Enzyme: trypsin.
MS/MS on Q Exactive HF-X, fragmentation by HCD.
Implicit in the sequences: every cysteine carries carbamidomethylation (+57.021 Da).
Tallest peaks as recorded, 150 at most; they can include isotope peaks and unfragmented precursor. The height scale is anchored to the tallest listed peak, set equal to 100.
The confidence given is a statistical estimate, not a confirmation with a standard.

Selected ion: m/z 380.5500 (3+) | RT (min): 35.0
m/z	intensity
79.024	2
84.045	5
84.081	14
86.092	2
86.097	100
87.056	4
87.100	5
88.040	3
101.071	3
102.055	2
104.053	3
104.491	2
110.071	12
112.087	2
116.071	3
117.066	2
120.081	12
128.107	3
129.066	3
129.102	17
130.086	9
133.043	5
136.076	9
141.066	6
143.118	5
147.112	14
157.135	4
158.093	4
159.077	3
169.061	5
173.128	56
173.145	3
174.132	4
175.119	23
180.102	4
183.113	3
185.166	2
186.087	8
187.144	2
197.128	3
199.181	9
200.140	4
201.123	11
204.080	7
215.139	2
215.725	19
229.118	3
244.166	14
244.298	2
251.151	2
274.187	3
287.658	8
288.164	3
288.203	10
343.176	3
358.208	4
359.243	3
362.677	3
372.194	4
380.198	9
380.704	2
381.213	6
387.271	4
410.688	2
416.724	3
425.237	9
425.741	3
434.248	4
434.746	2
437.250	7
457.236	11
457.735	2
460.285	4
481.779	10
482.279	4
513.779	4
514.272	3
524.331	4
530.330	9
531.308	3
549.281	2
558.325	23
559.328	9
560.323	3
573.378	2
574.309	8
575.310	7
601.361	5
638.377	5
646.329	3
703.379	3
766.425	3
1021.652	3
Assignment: ILM(ox)QNHVLR (99%)
Modifications: oxidation on M3 | Monoisotopic mass: 1138.6281 Da | Share of listed intensity explained: 36% | Cleavages seen: 8 of 8 | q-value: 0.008 | Observed mass: 1138.628 Da
Matched peaks:
| m/z | ion |
|---|---|
| 84.045 | imm. Q-NH3 |
| 86.097 | imm. L/I |
| 87.056 | imm. N |
| 87.100 | imm. L/I M+1 |
| 101.071 | imm. Q |
| 104.053 | imm. M |
| 110.071 | imm. H |
| 112.087 | imm. R-NH3 |
| 158.093 | y1-NH3+ |
| 175.119 | y1+ |
| 199.181 | a2+ |
| 288.203 | y2+ |
| 387.271 | y3+ |
| 425.237 | y7-CH4SO++ |
| 425.741 | y7-CH4SO++ M+1 |
| 457.236 | y7++ |
| 457.735 | y7++ M+1 |
| 481.779 | y8-CH4SO++ |
| 482.279 | y8-CH4SO++ M+1 |
| 513.779 | y8++ |
| 524.331 | y4+ |
| 638.377 | y5+ |
| 766.425 | y6+ |